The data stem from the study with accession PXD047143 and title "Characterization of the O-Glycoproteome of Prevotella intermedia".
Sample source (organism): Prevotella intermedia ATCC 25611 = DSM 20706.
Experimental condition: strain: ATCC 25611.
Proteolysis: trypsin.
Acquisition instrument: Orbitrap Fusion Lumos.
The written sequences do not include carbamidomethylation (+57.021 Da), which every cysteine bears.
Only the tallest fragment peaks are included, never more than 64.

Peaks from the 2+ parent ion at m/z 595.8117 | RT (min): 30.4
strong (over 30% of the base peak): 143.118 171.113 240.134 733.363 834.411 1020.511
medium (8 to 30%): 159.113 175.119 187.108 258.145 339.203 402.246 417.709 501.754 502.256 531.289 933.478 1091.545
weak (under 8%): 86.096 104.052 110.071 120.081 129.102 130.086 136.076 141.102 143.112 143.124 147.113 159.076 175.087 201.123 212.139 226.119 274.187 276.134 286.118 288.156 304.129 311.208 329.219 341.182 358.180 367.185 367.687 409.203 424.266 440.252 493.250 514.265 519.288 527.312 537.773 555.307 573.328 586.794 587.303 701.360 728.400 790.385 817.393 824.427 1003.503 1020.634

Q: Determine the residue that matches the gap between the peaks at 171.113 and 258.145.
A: The gap is 87.032, which matches serine (S), residue mass 87.032.

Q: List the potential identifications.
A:
1) VASVTW[+15.9949]EQVR (90%)

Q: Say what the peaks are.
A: 175.119 y1, 274.187 y2, 402.246 y3, 531.289 y4, 733.363 y5, 367.185 y5²⁺, 834.411 y6, 417.709 y6²⁺, 933.478 y7, 1020.511 y8, 1091.545 y9, 171.113 b2, 258.145 b3, 514.265 y4-NH3, 358.180 y5-H2O²⁺, 501.754 y8-H2O²⁺, 240.134 b3-H2O, 339.203 b4-H2O, 440.252 b5-H2O, 143.118 a2, 587.303 p-NH3²⁺, 159.076 internal AS, 159.113 internal SV-CO, 187.108 internal SV, 201.123 internal VT, 276.134 internal TW[+15.9949]-CO, 286.118 internal TW[+15.9949]-H2O, 288.156 internal SVT, 304.129 internal TW[+15.9949], 502.256 y8-H2O²⁺ M+1

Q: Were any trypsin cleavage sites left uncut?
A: No site was missed.

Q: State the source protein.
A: Large ribosomal subunit protein uL11 (rplK, A0A0H5B2V0), residues 97 to 106.